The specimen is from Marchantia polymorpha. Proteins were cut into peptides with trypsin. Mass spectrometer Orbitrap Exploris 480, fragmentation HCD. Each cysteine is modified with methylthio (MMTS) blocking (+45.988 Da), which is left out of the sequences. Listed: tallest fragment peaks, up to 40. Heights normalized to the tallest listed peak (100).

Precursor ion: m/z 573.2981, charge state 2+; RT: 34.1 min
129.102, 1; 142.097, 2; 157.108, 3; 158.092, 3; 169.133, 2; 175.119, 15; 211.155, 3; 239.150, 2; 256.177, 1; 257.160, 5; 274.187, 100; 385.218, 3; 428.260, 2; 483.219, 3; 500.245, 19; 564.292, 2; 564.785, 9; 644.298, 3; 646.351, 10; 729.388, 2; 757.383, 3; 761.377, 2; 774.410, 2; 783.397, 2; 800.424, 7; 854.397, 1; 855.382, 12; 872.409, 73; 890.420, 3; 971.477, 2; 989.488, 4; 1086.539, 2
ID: RVEDGSLDVR
Match confidence: near certain, 99%
PTMs: none
Chemical formula: C46H80N16O18
Precursor error: -1.7 ppm
Intensity explained: 93%
Observed mass: 1144.582 Da
Fragment matches: y1-H2O at 157.108; y1-NH3 at 158.092; y1 at 175.119; b2-NH3 at 239.150; b2 at 256.177; y2-NH3 at 257.160; y2 at 274.187; b3 at 385.218; b4-NH3 at 483.219; b4 at 500.245; precursor-H2O++ at 564.292; precursor-NH3++ at 564.785; b6 at 644.298; y6 at 646.351; a7 at 729.388; b7 at 757.383; y7 at 761.377; b8-H2O at 854.397; b8-NH3 at 855.382; b8 at 872.409; y8 at 890.420; b9 at 971.477; y9 at 989.488